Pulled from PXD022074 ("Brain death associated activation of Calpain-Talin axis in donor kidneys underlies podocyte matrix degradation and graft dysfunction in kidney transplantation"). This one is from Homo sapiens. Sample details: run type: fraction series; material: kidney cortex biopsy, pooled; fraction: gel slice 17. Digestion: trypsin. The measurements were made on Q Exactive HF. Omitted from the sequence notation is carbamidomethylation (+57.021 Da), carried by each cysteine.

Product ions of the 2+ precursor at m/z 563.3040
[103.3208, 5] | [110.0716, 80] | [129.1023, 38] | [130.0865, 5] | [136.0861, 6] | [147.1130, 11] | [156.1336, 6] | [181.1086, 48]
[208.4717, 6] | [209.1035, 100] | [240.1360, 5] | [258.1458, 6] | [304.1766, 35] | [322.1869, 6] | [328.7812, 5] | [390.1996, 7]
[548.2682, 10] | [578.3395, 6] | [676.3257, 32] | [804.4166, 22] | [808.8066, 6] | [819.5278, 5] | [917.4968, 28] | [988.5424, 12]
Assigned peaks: 147.1130: y1; 390.1996: y3; 548.2682: y5; 676.3257: y7; 804.4166: y8; 917.4968: y9; 988.5424: y10; 209.1035: b2; 322.1869: b3; 578.3395: b6; 129.1023: y1-H2O; 130.0865: y1-NH3; 258.1458: y2-H2O; 304.1766: b3-H2O; 181.1086: a2; 110.0716: immonium H
Ranking:
1) HALKGAGTNEK [near certain, 99%]
Chemical formula: C47H80N16O16 | Theoretical neutral mass: 1124.5938 Da | Precursor error: -0.3 ppm | Share of listed intensity explained: 91% | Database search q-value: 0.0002 | From protein: Annexin A5 (ANXA5, P08758) | Location: 98-108 | Observed mass: 1124.593 Da | Residues whose order the peaks leave open: G5-A6, G7-T8, N9-E10